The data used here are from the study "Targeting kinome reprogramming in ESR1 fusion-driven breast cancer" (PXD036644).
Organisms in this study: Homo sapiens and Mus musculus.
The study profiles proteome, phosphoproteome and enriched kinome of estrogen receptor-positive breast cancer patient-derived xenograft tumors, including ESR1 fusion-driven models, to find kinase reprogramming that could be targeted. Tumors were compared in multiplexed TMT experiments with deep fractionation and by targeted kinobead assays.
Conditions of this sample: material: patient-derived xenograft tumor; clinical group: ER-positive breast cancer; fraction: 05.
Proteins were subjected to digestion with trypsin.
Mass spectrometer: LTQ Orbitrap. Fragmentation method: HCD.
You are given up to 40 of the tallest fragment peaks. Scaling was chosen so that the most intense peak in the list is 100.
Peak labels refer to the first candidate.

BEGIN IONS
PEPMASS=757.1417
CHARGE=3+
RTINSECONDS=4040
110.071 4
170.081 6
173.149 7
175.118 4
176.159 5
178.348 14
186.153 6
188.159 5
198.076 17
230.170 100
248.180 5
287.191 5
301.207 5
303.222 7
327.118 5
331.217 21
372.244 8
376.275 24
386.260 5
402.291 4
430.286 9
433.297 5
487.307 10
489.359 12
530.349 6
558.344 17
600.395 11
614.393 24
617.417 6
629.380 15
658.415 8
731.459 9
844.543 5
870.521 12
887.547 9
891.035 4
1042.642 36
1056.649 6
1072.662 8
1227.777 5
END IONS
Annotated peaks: 230.170: whole tag, 1042.642: y7+, 376.275: y1+, 614.393: b8++, 331.217: b1+, 558.344: b4+, 629.380: b5+, 870.521: b7+, 489.359: y2+, 600.395: y3-NH3+, 487.307: b3+, 731.459: y4+, 430.286: b2+, 303.222: a1+, 530.349: a4+, 617.417: y3+, 844.543: y5+, 1227.777: b8+, 402.291: a2+, 891.035: b13++
Best hit: (tmt)-TVGAAQLK(tmt)PTLNQLK(tmt)
Assignment confidence: 0.99
Also possible: none
Mods: a TMT 6/10/11-plex tag on the N-terminus, a TMT 6/10/11-plex tag on K8 and a TMT 6/10/11-plex tag on K15
Formula: C94[13C]12H184N23[15N]3O27
Theoretical neutral mass: 2268.4138 Da
Intensity explained: 71%
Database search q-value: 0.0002
Protein match: Serine/threonine-protein kinase WNK2 (WNK2, Q9Y3S1)
Protein positions: 2173-2187
Measured neutral mass: 2268.403 Da